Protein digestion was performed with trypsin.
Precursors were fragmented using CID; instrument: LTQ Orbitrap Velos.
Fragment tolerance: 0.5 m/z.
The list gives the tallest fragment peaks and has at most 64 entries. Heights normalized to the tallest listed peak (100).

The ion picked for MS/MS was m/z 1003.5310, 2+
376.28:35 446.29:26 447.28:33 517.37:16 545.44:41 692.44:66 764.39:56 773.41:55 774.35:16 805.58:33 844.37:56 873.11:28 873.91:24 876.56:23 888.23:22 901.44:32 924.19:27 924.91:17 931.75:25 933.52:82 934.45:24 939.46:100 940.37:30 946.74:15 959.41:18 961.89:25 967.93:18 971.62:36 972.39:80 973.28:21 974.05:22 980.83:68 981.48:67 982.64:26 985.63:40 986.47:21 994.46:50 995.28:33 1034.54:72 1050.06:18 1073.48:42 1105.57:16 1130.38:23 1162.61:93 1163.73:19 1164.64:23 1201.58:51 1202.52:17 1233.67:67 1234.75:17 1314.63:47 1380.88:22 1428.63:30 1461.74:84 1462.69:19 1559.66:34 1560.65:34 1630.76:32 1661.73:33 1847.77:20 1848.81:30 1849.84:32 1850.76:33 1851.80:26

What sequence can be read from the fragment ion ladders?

The neutral mass calculated from the precursor m/z 1003.5310 and charge 2+ is 2005.047 Da.

y series, read from the C-terminus, starting from water plus a proton (19.018):
y1 376.28: +357.26 = K(+229.16)
y2 447.28: +71.00 = A
y4 692.44: +245.16 = a gap (could be M + N, in either order)
y5 805.58: +113.14 = L/I
y6 876.56: +70.98 = A
y7 933.52: +56.96 = G
y8 1034.54: +101.02 = T
y9 1105.57: +71.03 = A
y10 1162.61: +57.04 = G
y11 1233.67: +71.06 = A
y12 1461.74: +228.07 = C(+125.05)
y14 1661.73: +199.99 = a gap (could be A + E, or L/I + S, or T + V, in either order)
MH+ minus the last y ion: 344.32 = D with the terminal +229.16

From a start of one proton (1.007), the b ions read from the N-terminal end:
b2 446.29: +445.28 = a gap (could be D + T, or E + S, after taking off the terminal +229.16, in either order)
b4 773.41: +327.12 = a gap (could be C(+125.05) + V, in either order)
b5 844.37: +70.96 = A
b6 901.44: +57.07 = G
b7 972.39: +70.95 = A
b8 1073.48: +101.09 = T
b9 1130.38: +56.90 = G
b10 1201.58: +71.20 = A
b11 1314.63: +113.05 = L/I
b12 1428.63: +114.00 = N
b13 1559.66: +131.03 = M
b14 1630.76: +71.10 = A
Last b ion to whole peptide (MH+, less water): 357.28 = K(+229.16)

Across the two ladders, b 446.29 to the complement of y 1661.73: 100.96 = T
Across the two ladders, b 446.29 to the complement of y 1461.74: 99.03 = V

Spectrum assigned to [+229.1629]-DTVC[+125.0477]AGATGAINMAK[+229.1629] (calc. 2005.038 Da). The mass differences alone cannot distinguish L from I.

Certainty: 0.99
What each peak is: 1162.61 (y10) | 1461.74 (y12) | 933.52 (y7) | 972.39 (b7) | 1034.54 (y8) | 1233.67 (y11) | 692.44 (y4) | 844.37 (b5) | 773.41 (b4) | 1201.58 (b10) | 994.46 (p-H2O 2+) | 1314.63 (b11) | 1073.48 (b8) | 376.28 (y1) | 1559.66 (b13) | 447.28 (y2) | 805.58 (y5) | 1661.73 (y14) | 901.44 (b6) | 1630.76 (b14) | 1428.63 (b12) | 446.29 (b2) | 934.45 (y7 isotope) | 1130.38 (b9) | 876.56 (y6) | 973.28 (b7 isotope) | 1163.73 (y10 isotope) | 1462.69 (y12 isotope) | 1202.52 (b10 isotope) | 1234.75 (y11 isotope) | 1105.57 (y9) | 517.37 (a3) | 774.35 (b4 isotope)